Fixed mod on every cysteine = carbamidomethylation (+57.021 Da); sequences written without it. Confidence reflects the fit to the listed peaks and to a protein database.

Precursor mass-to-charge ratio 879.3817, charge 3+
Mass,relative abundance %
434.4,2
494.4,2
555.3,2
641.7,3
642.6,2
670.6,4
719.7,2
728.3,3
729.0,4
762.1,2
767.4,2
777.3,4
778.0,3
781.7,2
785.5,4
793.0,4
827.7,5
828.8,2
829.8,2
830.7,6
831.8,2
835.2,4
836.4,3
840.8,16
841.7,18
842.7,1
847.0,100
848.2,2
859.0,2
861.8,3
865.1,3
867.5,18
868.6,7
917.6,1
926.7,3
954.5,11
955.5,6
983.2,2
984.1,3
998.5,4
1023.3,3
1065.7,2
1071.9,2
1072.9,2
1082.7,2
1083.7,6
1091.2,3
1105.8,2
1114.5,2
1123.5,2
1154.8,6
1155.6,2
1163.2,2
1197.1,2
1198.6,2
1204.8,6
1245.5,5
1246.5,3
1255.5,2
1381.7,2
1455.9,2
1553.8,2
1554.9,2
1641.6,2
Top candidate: DIVKVDDGNES(+79.97)EGDESPEFSLFK, secure
Calculated monoisotopic mass: 2635.1215 Da
Error: +0.7 ppm
Bond coverage: 12 of 22
Peak annotations:
y4 494.4
y7 867.5
y8 954.5
y9 1083.7
y10 1198.6
y14(2+) 840.8
y16(2+) 926.7
y17(2+) 984.1
y19(2+) 1091.2
y21(2+) 1204.8
b6 670.6
b7 785.5
b14(2+) 777.3
b18(2+) 998.5
b22(2+) 1245.5
b14-H3PO4(2+) 728.3
b15-H3PO4(2+) 793.0
b19-H3PO4(2+) 1023.3
prec-H3PO4(3+) 847.0
y7 M+1 868.6
y8 M+1 955.5

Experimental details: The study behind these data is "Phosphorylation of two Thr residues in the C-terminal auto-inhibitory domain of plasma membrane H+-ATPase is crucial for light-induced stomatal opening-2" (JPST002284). Species sampled: Arabidopsis thaliana. Phosphoproteome analysis of Arabidopsis guard cell protoplasts from wild type and phot1-5 phot2-1 mutant, kept under red light with or without a blue light pulse. The aim is to find which H+-ATPase sites are phosphorylated in response to blue light in a phototropin-dependent way. Conditions of this sample: material: guard cell protoplasts; extract: phosphopeptide enrichment (HAMMOC titania). Digestion of the proteins employed trypsin. These spectra were measured on LTQ Orbitrap. Fragment m/z values are accurate only to about 0.5.